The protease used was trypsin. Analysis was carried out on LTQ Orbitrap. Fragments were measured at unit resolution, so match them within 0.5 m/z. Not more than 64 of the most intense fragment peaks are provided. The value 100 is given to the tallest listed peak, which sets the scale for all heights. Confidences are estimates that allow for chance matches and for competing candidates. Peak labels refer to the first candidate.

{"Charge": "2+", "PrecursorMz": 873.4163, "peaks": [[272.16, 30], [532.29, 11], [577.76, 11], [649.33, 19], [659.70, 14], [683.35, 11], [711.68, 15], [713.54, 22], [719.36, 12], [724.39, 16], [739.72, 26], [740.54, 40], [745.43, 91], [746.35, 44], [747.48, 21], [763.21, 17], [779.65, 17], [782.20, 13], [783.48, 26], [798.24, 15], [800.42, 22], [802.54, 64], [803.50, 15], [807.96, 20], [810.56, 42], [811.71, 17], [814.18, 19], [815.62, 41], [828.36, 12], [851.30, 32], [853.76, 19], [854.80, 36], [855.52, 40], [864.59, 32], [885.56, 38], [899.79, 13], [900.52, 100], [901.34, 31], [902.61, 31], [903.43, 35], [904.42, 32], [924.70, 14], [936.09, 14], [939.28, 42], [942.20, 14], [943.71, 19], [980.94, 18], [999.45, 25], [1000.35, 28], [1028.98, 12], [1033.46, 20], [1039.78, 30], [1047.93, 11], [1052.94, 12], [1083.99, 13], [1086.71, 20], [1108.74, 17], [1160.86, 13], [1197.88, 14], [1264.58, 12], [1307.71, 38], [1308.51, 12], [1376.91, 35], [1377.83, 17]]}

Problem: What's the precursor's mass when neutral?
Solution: Computed: 1744.818 Da. Method: (m/z − 1.00728) × 2.

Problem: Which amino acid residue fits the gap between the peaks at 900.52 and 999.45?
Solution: Gap: 98.93 | Match: valine (V) | Residue mass: 99.07

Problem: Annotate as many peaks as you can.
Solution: y5 649.33, y8 900.52, y9 999.45, b5 532.29, b9 903.43, b10 1000.35, b13 1307.71, y7-H3PO4 745.43, y8-H3PO4 802.54, b8-H2O 828.36, a7 719.36, b3 or y2 272.16, p-H2O^2 864.59, y8-H3PO4 M+1 803.50, y8 M+1 901.34, b13 M+1 1308.51

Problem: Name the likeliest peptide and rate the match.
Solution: SPSLM[+15.9949]QSVGPPPLS[+79.9663]PR (98%)

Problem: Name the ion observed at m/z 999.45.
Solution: m/z: 999.45 | Ion: y9 | Description: the last 9 residues (VGPPPLSPR), charge 1+

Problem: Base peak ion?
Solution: You are looking at y8 at m/z 900.52, which corresponds to the last 8 residues (GPPPLSPR), charge 1+.

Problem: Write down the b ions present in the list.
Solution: b5, b9, b10 and b13.

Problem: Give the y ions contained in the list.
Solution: y5, y8 and y9.